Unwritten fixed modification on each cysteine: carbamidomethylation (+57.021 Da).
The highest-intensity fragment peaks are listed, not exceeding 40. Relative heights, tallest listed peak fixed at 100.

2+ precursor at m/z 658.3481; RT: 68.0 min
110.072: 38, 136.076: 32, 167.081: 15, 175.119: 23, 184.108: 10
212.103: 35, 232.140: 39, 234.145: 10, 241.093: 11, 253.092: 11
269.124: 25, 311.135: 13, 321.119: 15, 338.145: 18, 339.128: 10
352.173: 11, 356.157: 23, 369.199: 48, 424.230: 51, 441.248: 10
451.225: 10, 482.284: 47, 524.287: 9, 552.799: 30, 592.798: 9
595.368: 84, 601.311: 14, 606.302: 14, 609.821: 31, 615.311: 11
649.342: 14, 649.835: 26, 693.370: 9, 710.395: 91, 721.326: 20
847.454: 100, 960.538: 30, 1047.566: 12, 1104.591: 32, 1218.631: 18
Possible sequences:
1) PNGSLHDILHGR, firm, 99%
Elemental formula: C56H90N20O17 | Calculated monoisotopic mass: 1314.6793 Da | Explained intensity: 88% | Source protein: Receptor-like cytoplasmic kinase 1 (CARK1, Q9LUT0) | Species: Arabidopsis thaliana | Measured neutral mass: 1314.682 Da
Annotated peaks:
* 175.119 = y1
* 232.140 = y2
* 369.199 = y3
* 482.284 = y4
* 595.368 = y5
* 710.395 = y6
* 847.454 = y7
* 424.230 = y7++
* 960.538 = y8
* 1047.566 = y9
* 524.287 = y9++
* 1104.591 = y10
* 552.799 = y10++
* 1218.631 = y11
* 609.821 = y11++
* 212.103 = b2
* 269.124 = b3
* 356.157 = b4
* 606.302 = b6
* 721.326 = b7
* 352.173 = y3-NH3
* 693.370 = y6-NH3
* 601.311 = y11-NH3++
* 338.145 = b4-H2O
* 339.128 = b4-NH3
* 451.225 = b5-H2O
* 184.108 = a2
* 649.342 = precursor-H2O++
* 649.835 = precursor-NH3++
* 253.092 = internal HD
* 110.072 = immonium H

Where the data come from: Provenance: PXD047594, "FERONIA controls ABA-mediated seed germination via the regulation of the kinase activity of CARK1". The analysed material came from Arabidopsis thaliana. The sample: material: immunoprecipitated protein; extract: immunoprecipitation, tryptic digest. The peptides come from proteins digested with trypsin. The spectra come from Q Exactive HF, and fragmentation was by HCD.